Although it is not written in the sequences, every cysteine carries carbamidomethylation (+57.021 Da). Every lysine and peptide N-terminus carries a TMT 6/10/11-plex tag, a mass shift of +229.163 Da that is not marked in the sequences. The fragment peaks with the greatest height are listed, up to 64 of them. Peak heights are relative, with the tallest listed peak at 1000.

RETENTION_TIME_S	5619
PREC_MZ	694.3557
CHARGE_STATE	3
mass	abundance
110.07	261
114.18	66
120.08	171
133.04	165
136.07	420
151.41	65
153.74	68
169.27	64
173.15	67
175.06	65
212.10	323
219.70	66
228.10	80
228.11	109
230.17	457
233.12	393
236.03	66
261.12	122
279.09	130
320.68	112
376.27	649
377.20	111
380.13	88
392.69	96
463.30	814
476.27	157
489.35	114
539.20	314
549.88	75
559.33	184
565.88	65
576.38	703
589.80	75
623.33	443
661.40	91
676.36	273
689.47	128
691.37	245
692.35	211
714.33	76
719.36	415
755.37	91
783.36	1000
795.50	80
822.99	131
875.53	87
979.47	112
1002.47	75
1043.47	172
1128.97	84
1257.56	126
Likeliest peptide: M[Oxidation]VFCPYYDAILSK
Certainty: 99%
Modifications: oxidation on M1 | Molecular formula: C91[13C]8H151N17[15N]2O25S2 | Error: -15.7 ppm | Explained intensity: 70% | Bonds covered: 10 of 12 | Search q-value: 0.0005 | Stretches of unproven order: P5-Y6, D8-A9
Peak identities:
120.08: Imm-F
133.04: Imm-C(cam)
136.07: Imm-Y
230.17: intact tag
233.12: int. PY-CO
261.12: int. PY
279.09: int. YD
376.27: y1
377.20: b1
463.30: y2
476.27: b2
539.20: int. PYYD
559.33: b3-CH4SO
576.38: y3
623.33: b3
689.47: y4
719.36: b4-CH4SO
755.37: a4
783.36: b4
875.53: y6
979.47: b6-CH4SO
1043.47: b6
1257.56: b8-CH4SO

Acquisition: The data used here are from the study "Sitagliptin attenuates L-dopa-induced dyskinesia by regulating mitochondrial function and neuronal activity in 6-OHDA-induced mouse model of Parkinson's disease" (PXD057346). The sample under study is from Mus musculus. Recorded for this sample: run type: fraction series; material: striatum; mixed conditions: vehicle + L-dopa and sitagliptin + L-dopa; fraction: fraction 01. Enzymatic digestion was performed using trypsin. MS2 spectra: HCD, acquired on Orbitrap Exploris 240.